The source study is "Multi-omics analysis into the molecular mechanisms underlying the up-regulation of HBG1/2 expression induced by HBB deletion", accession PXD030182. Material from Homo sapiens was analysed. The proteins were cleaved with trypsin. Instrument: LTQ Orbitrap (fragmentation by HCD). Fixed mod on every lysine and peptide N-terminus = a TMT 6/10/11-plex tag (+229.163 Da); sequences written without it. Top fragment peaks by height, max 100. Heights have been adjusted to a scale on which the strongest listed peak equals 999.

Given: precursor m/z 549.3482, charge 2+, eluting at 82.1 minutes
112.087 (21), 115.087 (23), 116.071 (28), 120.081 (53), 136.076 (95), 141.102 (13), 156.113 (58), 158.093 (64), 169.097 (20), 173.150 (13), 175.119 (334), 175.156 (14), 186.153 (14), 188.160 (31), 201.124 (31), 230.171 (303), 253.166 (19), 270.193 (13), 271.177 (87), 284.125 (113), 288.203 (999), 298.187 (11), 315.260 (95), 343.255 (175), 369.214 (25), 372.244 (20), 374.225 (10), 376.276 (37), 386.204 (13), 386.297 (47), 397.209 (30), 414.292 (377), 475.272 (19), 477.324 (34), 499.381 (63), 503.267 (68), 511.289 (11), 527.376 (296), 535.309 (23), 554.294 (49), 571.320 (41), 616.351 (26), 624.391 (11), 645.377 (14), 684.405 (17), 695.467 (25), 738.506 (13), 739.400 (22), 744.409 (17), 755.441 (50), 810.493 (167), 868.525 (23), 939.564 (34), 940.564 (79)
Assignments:
imm(R-NH3)	112.087
internal-PA-CO	141.102
y1-NH3	158.093
internal-PA	169.097
y1	175.119
cleaved tag	230.171
y2-H2O	270.193
y2-NH3	271.177
internal-PAD	284.125
y2	288.203
a1	315.260
b1	343.255
y3-NH3	386.204
a2	386.297
internal-LPAD	397.209
b2	414.292
a3	499.381
b3	527.376
y5-NH3	554.294
y5	571.320
y6	684.405
b5	695.467
y7	755.441
b6	810.493
Shortlist:
#1 LALPADIR | 99%
PTMs: only the fixed ones; Precursor error: +1.0 ppm; Cleavages seen: 6 of 7; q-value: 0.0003; Protein: N-alpha-acetyltransferase 25, NatB auxiliary subunit (NAA25, Q14CX7); Residues: 402-409; Protein's organism: Homo sapiens; Observed mass: 1096.682 Da